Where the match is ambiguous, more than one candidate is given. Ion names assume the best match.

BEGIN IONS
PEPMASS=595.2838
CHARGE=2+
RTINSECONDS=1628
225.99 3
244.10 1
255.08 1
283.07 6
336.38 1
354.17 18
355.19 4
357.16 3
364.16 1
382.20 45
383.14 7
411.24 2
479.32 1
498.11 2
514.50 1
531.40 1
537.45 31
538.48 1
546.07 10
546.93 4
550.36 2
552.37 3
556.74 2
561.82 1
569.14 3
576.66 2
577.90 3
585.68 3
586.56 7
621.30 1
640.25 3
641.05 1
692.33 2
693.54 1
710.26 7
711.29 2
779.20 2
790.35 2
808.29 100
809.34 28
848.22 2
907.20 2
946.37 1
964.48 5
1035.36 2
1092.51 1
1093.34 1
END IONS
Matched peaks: 244.10 y2, 283.07 b4, 354.17 a5, 382.20 b5, 383.14 b5+i, 411.24 y3, 498.11 y4, 546.07 precursor-H3PO4²⁺, 569.14 y5, 621.30 b8, 640.25 y6, 641.05 y6+i, 692.33 b9, 710.26 y8-H3PO4, 808.29 y8, 848.22 b11-H3PO4, 964.48 y10, 1035.36 y11
Assignment: PGAGVPAAASS(+79.97)PK (high)
Modifications: phosphorylation on S11
Precursor error: -0.8 ppm
Matched intensity: 66%
Backbone bonds with an ion: 9 of 12
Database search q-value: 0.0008
From protein: Zinc finger protein 638 (Zfp638, A0A0N4SWG8)
Taxon: Mus musculus
Observed mass: 1188.553 Da

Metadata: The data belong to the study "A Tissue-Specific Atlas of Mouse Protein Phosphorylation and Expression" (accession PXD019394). Sampled organism(s): Mus musculus. The proteins had been digested by trypsin. Spectra were acquired by CID fragmentation; the instrument was LTQ Orbitrap. The fragment scans are low resolution (about ±0.5 m/z).